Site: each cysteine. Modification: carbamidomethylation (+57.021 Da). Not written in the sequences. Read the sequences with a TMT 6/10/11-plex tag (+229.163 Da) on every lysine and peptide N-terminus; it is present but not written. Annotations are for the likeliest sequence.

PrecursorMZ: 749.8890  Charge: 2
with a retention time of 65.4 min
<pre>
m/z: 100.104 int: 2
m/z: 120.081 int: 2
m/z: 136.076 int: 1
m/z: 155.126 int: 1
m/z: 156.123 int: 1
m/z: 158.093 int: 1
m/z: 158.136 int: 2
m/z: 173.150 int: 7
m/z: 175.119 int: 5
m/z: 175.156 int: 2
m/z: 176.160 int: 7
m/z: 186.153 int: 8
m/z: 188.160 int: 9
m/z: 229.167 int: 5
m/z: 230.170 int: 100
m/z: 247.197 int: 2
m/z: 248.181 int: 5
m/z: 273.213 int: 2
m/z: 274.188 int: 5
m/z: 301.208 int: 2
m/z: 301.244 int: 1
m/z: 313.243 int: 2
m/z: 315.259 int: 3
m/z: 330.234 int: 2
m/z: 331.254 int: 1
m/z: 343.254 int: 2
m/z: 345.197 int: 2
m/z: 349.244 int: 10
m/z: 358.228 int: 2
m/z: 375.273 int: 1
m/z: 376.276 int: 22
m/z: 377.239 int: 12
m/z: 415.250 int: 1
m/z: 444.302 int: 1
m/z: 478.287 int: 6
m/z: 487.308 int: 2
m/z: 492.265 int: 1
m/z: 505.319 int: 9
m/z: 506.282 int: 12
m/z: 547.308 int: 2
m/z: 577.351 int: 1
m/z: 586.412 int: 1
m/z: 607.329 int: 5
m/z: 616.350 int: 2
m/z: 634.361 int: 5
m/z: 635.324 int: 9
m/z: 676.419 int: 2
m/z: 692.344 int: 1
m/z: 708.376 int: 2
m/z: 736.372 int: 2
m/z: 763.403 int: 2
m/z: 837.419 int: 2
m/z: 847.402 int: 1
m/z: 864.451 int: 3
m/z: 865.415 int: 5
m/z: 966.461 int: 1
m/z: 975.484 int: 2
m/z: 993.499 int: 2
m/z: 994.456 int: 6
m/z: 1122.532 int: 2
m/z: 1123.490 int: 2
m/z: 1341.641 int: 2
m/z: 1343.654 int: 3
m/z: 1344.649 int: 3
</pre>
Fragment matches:
y1 376.276
y2 505.319
y3 634.361
y4 763.403
y5 864.451
y6 993.499
y7 1122.532
b1 377.239
b2 506.282
b3 635.324
b4 736.372
b5 865.415
b6 994.456
b7 1123.490
y2-H2O 487.308
y3-H2O 616.350
y6-H2O 975.484
b5-H2O 847.402
a1 349.244
a2 478.287
a3 607.329
a4 708.376
a5 837.419
a6 966.461
F immonium 120.081
tag ion 230.170
Assignment: FEETEEEK
Estimated confidence: confident
Modifications: only the fixed ones | Mass error: +2.0 ppm | Explained intensity: 69% | Cleavages seen: 7 of 7 | Order not shown by the fragments: none

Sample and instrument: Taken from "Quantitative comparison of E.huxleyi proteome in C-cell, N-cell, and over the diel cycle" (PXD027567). The analysed material came from Emiliania huxleyi. Proteins were proteolysed with trypsin. Fragment spectra were generated by HCD and measured on Q Exactive HF.